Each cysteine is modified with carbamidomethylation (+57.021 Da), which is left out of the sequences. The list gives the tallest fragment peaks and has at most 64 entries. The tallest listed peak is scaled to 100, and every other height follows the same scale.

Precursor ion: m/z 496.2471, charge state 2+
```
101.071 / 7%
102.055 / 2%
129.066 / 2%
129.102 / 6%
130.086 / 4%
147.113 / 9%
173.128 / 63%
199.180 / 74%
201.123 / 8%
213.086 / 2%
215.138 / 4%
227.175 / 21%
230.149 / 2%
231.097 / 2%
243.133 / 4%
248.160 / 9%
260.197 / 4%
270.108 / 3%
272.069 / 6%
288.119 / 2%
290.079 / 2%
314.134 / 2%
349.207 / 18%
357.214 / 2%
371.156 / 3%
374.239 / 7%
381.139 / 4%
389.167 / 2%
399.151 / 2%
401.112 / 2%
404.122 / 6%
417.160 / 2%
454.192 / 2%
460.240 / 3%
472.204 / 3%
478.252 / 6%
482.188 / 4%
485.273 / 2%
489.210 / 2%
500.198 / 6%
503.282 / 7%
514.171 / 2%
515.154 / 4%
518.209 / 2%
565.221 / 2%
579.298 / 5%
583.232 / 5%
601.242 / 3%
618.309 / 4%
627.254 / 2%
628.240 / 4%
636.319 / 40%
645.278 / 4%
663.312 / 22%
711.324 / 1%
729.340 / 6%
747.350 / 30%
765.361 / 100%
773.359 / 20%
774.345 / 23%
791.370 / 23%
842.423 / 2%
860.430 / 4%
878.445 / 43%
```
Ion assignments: {"147.113": "y1+ +K", "260.197": "y2+ +L", "374.239": "y3+ +N", "503.282": "y4+ +E", "663.312": "y5+ +C", "791.370": "y6+ +Q", "201.123": "b2+ +SL", "489.210": "b4+ +QC", "129.102": "y1-H2O+", "130.086": "y1-NH3+", "357.214": "y3-NH3+", "485.273": "y4-H2O+", "773.359": "y6-H2O+", "774.345": "y6-NH3+", "173.128": "a2+", "404.122": "int(CEN)", "101.071": "Imm-Q", "102.055": "Imm-E"}
Hits: {"SLQCENLK": 0.99}
Mods: only the fixed ones; Molecular formula: C40H70N12O15S; Monoisotopic mass: 990.4804 Da; Mass error: -0.8 ppm; Bond coverage: 6 of 7; Observed mass: 990.480 Da; Order not fixed by the main ion series: S1-L2

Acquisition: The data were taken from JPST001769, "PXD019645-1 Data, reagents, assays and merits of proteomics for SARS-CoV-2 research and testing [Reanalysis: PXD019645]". Digestion enzyme: trypsin. The peptides were measured on Orbitrap Fusion Lumos.